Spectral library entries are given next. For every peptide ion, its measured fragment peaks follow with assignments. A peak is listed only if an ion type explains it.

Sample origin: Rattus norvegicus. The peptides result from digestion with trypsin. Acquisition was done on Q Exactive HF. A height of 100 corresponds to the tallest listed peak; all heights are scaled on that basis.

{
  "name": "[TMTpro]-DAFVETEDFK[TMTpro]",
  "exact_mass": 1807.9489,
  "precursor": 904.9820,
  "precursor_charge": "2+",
  "mass": [120.081, 305.214, 420.241, 451.320, 463.283, 491.278, 598.388, 610.352, 638.346, 709.420, 713.415, 737.415, 824.446, 838.463, 842.457, 866.457, 943.505, 949.495, 967.505, 1054.536, 1068.552, 1072.548, 1078.537, 1096.549, 1171.616, 1193.566, 1211.574, 1318.685, 1330.648, 1358.644, 1389.722, 1808.954],
  "rel": [1, 9, 23, 18, 3, 14, 31, 8, 27, 4, 12, 24, 1, 2, 8, 21, 17, 3, 7, 3, 1, 16, 2, 8, 9, 2, 30, 6, 3, 8, 12, 100],
  "ion": ["imm(F)", "tag ion", "b1", "y1", "a2", "b2", "y2", "a3", "b3", "a4", "y3", "b4", "y4-18", "a5", "y4", "b5", "y5", "b6-18", "b6", "y6-18", "a7", "y6", "b7-18", "b7", "y7", "b8-18", "b8", "y8", "a9", "b9", "y9", "precursor"]
}
Reliability: high, 99%

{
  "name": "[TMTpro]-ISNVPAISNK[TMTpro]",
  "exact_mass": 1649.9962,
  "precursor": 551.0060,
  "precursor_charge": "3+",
  "mass": [141.102, 169.097, 173.128, 201.123, 202.082, 282.181, 305.214, 369.214, 390.304, 418.298, 451.320, 487.320, 505.330, 548.336, 565.363, 591.379, 601.364, 619.373, 634.386, 635.368, 652.395, 690.447, 718.442, 748.455, 765.479, 815.495, 819.490, 836.516, 858.537, 869.507, 886.531, 916.542, 933.568],
  "rel": [19, 34, 2, 3, 2, 6, 14, 2, 5, 19, 29, 5, 10, 4, 23, 8, 8, 100, 3, 6, 64, 22, 89, 2, 16, 5, 1, 10, 4, 2, 26, 2, 15],
  "ion": ["internal PA-28", "internal PA", "internal IS-28", "internal IS", "internal SN", "internal PAI", "tag ion", "internal PAIS", "a1", "b1", "y1", "b2-18", "b2", "y2-17", "y2", "a3", "b3-18", "b3", "y3-18", "y3-17", "y3", "a4", "b4", "y4-17", "y4", "b5", "y5-17", "y5", "a6", "b6-17", "b6", "y6-17", "y6"]
}
Reliability: high, 99%